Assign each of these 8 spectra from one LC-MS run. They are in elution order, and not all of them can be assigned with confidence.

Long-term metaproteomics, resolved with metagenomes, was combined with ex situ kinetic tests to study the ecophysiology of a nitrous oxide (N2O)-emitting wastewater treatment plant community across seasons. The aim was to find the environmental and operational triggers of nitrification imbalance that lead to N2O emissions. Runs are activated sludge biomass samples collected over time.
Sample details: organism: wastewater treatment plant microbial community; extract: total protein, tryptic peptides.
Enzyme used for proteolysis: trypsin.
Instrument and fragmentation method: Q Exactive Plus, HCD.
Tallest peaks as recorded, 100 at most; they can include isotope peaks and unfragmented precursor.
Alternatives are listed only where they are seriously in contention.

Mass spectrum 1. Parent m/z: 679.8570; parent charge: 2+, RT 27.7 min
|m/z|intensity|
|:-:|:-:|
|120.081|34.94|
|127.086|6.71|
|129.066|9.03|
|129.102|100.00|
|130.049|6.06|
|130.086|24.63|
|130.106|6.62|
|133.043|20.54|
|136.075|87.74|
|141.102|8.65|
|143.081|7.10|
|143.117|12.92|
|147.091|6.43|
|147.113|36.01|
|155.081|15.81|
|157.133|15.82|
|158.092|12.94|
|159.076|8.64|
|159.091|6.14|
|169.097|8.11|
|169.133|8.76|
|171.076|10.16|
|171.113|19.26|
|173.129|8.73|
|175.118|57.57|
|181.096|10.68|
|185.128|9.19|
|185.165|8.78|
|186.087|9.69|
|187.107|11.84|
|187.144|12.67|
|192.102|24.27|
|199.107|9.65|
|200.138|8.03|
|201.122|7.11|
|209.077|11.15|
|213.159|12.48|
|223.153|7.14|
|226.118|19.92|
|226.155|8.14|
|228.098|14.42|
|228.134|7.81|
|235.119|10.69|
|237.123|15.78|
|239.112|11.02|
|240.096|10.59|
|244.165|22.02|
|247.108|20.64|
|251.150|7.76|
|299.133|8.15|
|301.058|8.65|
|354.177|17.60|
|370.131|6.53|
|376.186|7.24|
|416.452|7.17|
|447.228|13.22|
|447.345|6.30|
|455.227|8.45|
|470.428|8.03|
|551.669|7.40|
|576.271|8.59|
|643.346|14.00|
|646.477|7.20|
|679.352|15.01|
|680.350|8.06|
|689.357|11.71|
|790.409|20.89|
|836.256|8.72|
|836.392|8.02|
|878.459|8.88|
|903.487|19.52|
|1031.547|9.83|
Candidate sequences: {"TPQQITLEGSQR via the M+1 peak": 0.99}
PTMs: none; Order taken from the database: T1-P2, G9-Q11
Annotated peaks: 158.092: y1-NH3; 171.113: a2; 175.118: y1; 181.096: b2-H2O; 199.107: b2; 447.228: y4; 455.227: b4; 576.271: y5; 679.352: parent(2+); 689.357: y6; 790.409: y7; 903.487: y8; 1031.547: y9

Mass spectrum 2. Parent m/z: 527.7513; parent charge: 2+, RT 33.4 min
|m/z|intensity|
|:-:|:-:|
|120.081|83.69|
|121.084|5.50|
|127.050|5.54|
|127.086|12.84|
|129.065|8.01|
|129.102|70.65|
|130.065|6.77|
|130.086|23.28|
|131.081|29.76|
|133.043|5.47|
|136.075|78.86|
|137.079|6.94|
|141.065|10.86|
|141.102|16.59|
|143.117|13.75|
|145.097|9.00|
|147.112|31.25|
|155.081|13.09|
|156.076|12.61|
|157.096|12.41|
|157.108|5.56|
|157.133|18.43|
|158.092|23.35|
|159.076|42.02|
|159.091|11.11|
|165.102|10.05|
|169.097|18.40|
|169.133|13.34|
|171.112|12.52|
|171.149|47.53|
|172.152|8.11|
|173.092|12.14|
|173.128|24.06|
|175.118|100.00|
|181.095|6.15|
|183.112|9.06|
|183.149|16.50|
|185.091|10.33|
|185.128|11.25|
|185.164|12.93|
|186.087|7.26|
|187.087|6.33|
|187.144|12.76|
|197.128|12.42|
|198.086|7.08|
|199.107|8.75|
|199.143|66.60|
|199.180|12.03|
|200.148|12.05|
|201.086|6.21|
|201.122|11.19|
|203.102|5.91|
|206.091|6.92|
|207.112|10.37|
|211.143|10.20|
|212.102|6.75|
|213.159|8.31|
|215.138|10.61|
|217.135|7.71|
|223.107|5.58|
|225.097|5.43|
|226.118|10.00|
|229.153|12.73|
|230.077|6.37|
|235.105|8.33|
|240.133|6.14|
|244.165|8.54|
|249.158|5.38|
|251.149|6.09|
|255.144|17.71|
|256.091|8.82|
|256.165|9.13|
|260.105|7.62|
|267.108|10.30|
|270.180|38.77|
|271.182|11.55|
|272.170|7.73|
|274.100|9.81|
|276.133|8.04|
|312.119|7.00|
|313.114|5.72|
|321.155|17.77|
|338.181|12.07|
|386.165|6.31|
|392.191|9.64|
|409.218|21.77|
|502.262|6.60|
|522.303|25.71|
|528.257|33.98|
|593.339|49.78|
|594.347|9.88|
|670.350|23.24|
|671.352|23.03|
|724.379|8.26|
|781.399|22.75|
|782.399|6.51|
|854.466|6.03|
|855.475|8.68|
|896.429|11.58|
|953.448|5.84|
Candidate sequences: {"TGDGMALAYR": 0.99}
PTMs: none; Specificity: one end was not made by the enzyme; Order taken from the database: none
Annotated peaks: 131.081: a2; 136.075: immonium Y; 137.079: immonium Y M+1; 141.065: b2-H2O; 157.108: y1-H2O; 158.092: y1-NH3; 159.076: b2; 175.118: y1; 230.077: int(GDG); 256.091: b3-H2O; 256.165: int(ALA); 260.105: int(GMA); 274.100: b3; 313.114: b4-H2O; 321.155: y2-NH3; 338.181: y2; 392.191: y3-NH3; 409.218: y3; 522.303: y4; 593.339: y5; 594.347: y5 M+1; 724.379: y6; 781.399: y7; 782.399: y7 M+1; 896.429: y8; 953.448: y9

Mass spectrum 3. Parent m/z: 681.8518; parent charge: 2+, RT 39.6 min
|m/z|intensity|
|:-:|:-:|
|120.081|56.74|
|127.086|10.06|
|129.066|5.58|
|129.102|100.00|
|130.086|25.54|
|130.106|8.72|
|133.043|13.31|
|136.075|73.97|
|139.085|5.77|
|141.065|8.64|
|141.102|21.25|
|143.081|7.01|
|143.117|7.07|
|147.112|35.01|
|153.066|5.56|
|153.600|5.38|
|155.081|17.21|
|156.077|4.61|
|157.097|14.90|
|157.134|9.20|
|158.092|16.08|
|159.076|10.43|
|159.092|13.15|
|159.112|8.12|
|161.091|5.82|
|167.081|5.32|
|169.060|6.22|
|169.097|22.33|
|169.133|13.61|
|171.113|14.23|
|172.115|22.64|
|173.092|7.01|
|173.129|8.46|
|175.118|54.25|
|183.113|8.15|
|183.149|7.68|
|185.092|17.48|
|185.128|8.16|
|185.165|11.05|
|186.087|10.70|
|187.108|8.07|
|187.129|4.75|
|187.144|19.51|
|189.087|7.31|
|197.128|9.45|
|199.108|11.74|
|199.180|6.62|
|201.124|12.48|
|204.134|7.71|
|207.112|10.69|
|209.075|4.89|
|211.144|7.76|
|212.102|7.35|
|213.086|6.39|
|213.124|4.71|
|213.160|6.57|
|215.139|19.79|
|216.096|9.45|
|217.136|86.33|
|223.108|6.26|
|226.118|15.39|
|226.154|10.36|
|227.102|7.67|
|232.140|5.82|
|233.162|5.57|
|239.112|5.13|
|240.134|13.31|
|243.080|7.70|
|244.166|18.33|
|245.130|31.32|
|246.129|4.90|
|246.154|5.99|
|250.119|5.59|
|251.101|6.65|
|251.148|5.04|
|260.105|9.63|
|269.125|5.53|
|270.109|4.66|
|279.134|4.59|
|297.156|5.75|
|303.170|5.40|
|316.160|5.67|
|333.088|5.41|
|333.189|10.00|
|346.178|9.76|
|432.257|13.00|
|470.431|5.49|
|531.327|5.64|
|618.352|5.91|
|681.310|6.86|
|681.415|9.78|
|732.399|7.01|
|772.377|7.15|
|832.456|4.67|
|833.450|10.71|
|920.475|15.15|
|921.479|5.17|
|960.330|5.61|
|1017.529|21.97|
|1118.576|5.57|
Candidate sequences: {"MITPSTNSVVSAR": 0.75, "other": 0.25}
Annotated peaks: 158.092: y1-NH3; 175.118: y1; 217.136: a2; 245.130: b2; 246.154: y2; 316.160: y3-NH3; 333.189: y3; 346.178: b3; 432.257: y4; 531.327: y5; 618.352: y6; 732.399: y7; 833.450: y8; 920.475: y9; 921.479: y9 M+1; 1017.529: y10; 1118.576: y11

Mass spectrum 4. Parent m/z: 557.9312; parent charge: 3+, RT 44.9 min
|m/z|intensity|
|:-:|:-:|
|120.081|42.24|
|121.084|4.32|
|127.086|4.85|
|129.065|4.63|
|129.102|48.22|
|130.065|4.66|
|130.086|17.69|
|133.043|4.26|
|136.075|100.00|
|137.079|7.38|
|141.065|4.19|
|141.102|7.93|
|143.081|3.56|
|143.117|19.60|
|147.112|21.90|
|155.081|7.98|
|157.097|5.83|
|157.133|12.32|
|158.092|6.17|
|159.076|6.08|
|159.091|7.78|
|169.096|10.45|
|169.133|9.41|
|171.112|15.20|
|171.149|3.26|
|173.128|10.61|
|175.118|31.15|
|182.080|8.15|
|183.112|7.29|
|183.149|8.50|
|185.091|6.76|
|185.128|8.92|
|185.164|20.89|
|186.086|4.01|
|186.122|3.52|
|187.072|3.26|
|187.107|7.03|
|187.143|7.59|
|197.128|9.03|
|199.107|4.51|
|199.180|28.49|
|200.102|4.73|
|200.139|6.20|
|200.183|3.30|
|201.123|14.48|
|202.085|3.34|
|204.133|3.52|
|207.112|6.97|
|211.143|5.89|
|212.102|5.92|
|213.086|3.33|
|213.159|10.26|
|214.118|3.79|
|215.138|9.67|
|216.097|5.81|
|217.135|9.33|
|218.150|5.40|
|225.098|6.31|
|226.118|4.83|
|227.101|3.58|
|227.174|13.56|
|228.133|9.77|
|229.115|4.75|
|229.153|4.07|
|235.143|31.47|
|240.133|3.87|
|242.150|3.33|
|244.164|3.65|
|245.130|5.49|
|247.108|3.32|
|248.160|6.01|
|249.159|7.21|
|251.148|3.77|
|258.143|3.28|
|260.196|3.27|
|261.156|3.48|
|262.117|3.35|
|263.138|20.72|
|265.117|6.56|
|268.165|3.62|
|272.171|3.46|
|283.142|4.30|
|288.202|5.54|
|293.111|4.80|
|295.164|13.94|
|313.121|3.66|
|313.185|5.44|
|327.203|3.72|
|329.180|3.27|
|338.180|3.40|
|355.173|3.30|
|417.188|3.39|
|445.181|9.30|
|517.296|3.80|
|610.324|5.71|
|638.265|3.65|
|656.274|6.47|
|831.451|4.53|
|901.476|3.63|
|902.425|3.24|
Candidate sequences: {"HSGYPGGIYETNFTK via the M+1 peak": 0.90}
PTMs: none; Order taken from the database: H1-S2, G3-Y4, P5-G7, Y9-E10, T11-F13
Annotated peaks: 120.081: immonium F; 121.084: immonium F M+1; 129.102: y1-H2O; 130.086: y1-NH3; 136.075: immonium Y; 137.079: immonium Y M+1; 147.112: y1; 212.102: int(PGG); 225.098: b2; 228.133: int(GGI); 248.160: y2; 417.188: a4; 445.181: b4; 610.324: y5; 638.265: b7-H2O; 656.274: b7; 902.425: y7

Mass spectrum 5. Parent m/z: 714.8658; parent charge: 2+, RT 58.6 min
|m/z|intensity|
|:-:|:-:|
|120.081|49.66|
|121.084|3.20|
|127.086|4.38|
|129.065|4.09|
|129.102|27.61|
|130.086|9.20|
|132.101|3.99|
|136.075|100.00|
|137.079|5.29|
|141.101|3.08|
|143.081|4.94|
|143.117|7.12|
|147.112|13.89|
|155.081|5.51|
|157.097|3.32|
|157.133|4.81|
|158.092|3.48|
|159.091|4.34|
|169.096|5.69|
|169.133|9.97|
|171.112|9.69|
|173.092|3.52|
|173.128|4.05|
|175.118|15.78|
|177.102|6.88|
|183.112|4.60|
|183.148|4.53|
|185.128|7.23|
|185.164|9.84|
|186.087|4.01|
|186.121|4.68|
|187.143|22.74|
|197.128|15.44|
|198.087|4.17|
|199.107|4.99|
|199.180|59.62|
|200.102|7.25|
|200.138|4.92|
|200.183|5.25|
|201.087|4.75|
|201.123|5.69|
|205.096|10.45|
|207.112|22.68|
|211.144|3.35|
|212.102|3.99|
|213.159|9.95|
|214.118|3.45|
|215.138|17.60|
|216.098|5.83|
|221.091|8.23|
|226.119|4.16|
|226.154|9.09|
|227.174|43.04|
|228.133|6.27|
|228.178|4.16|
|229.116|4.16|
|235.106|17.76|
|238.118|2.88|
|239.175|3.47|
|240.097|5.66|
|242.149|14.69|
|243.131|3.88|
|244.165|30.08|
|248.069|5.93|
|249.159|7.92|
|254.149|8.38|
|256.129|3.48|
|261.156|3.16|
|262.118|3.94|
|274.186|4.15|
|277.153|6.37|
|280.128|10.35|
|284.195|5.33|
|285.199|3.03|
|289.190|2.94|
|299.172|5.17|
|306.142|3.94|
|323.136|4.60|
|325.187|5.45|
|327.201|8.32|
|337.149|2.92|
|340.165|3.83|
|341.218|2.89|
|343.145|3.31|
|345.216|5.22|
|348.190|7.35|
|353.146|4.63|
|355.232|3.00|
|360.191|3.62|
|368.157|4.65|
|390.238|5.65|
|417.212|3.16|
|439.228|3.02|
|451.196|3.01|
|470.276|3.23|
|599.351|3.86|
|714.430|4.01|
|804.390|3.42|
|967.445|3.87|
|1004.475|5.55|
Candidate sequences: {"LLYAYAEC(+57.02)TVPK via the M+1 peak": 0.98}
PTMs: carbamidomethylation on C8; Order taken from the database: A6-V10
Annotated peaks: 129.102: y1-H2O; 130.086: y1-NH3; 136.075: immonium Y; 137.079: immonium Y M+1; 147.112: y1; 199.180: a2; 200.183: a2 M+1; 226.154: y2-H2O; 227.174: b2; 228.178: b2 M+1; 244.165: y2; 306.142: int(AYA); 348.190: int(LYA); 390.238: b3; 804.390: y7; 967.445: y8

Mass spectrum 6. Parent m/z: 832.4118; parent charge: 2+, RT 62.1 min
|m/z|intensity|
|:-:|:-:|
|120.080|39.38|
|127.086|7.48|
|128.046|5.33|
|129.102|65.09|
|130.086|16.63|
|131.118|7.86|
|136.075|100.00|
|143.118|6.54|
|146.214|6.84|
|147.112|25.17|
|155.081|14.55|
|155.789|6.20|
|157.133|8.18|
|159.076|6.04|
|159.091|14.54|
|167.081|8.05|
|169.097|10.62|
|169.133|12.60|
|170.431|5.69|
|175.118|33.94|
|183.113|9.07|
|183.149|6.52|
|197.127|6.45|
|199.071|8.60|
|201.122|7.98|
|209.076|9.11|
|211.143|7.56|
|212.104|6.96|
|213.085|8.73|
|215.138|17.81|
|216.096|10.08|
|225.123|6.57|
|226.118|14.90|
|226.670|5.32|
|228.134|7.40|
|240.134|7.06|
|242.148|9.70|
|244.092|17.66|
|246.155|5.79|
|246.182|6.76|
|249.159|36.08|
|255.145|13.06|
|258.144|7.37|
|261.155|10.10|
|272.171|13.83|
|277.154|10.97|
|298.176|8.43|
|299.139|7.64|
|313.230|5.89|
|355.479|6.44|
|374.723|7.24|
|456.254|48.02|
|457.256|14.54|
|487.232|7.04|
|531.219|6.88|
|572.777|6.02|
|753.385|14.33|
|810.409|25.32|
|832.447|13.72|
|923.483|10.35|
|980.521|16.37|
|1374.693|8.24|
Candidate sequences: {"YLQDYGLGPAEPSPR via the M+1 peak": 0.99}
PTMs: none; Order taken from the database: Y1-L2, Q3-Y5, P9-E11, P12-S13
Annotated peaks: 136.075: immonium Y; 175.118: y1; 226.118: int(GPA); 228.134: int(GLG); 249.159: a2; 255.145: y2-NH3; 272.171: y2; 277.154: b2; 456.254: y4; 457.256: y4 M+1; 753.385: y7; 810.409: y8; 923.483: y9; 980.521: y10

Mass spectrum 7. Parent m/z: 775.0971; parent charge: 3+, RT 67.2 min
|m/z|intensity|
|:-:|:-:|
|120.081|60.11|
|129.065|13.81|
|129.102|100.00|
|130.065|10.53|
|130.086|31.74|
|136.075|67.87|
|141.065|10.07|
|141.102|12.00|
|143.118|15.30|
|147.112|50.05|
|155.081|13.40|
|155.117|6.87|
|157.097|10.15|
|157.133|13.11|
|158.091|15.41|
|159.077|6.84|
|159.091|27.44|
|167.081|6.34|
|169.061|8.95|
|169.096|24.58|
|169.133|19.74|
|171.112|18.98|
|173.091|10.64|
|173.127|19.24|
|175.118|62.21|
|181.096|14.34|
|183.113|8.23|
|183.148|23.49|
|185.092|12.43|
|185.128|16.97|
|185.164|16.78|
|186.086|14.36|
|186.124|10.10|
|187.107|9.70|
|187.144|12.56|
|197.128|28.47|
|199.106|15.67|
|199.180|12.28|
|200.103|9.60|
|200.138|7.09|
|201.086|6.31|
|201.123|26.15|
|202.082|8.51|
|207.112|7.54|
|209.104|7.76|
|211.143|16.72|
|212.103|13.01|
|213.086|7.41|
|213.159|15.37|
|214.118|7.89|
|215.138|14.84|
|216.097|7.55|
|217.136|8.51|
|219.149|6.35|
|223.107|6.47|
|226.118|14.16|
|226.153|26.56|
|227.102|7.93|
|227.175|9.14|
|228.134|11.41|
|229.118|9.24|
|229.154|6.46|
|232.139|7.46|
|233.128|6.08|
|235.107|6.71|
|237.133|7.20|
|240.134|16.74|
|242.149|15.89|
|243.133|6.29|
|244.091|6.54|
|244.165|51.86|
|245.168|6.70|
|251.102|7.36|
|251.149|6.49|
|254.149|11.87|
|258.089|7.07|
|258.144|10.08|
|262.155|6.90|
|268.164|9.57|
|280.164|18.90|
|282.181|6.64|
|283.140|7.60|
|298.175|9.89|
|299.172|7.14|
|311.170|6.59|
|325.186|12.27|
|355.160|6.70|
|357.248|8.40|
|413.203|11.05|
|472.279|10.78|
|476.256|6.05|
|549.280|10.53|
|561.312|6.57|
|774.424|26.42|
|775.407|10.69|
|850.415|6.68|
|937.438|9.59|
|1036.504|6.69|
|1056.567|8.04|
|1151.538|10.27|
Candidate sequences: {"KPAVHATPLNHVGLWIDDLPK via the M+2 peak": 0.50, "other": 0.50}
Annotated peaks: 129.102: y1-H2O; 130.086: y1-NH3; 147.112: y1; 159.091: immonium W; 226.153: b2; 244.165: y2; 245.168: y2 M+1; 280.164: b3-NH3; 357.248: y3; 472.279: y4; 774.424: parent(3+); 1056.567: y9

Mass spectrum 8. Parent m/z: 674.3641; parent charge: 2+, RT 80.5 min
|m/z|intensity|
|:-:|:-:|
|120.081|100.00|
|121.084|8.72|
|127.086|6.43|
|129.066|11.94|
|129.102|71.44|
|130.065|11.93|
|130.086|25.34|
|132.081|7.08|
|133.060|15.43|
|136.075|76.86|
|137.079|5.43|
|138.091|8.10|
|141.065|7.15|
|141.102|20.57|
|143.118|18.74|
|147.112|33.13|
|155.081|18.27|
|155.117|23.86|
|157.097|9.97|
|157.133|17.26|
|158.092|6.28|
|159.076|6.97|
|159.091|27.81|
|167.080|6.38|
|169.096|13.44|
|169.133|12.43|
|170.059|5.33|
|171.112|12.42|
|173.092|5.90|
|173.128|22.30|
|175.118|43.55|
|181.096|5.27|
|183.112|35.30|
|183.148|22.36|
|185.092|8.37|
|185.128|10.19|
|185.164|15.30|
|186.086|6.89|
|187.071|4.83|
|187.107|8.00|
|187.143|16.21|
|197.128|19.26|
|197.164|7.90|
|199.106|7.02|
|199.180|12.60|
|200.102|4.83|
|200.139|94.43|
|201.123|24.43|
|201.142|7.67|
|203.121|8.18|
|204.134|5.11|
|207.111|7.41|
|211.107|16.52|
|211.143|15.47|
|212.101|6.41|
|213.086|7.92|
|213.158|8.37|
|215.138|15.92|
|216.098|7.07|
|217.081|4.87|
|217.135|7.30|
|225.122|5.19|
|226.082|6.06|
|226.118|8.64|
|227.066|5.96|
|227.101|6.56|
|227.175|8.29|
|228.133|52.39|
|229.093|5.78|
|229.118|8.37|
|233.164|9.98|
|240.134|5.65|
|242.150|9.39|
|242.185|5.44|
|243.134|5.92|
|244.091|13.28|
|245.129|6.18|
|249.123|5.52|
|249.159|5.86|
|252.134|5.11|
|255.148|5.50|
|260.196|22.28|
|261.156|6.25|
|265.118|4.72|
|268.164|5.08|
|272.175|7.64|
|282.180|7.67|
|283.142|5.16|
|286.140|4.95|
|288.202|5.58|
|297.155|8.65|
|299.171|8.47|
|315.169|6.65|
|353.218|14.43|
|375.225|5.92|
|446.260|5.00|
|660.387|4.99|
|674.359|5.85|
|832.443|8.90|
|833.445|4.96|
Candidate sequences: {"NLSSIGDLTADLK via the M+1 peak": 0.99}
PTMs: none; Order taken from the database: N1-L2, S4-I5, G6-D7, L8-T9
Annotated peaks: 129.102: y1-H2O; 130.086: y1-NH3; 147.112: y1; 200.139: a2; 201.142: a2 M+1; 211.107: b2-NH3; 228.133: b2; 242.185: y2-H2O; 260.196: y2; 286.140: int(IGD); 297.155: b3-H2O; 315.169: b3; 375.225: y3; 446.260: y4; 660.387: y6; 832.443: y8; 833.445: y8 M+1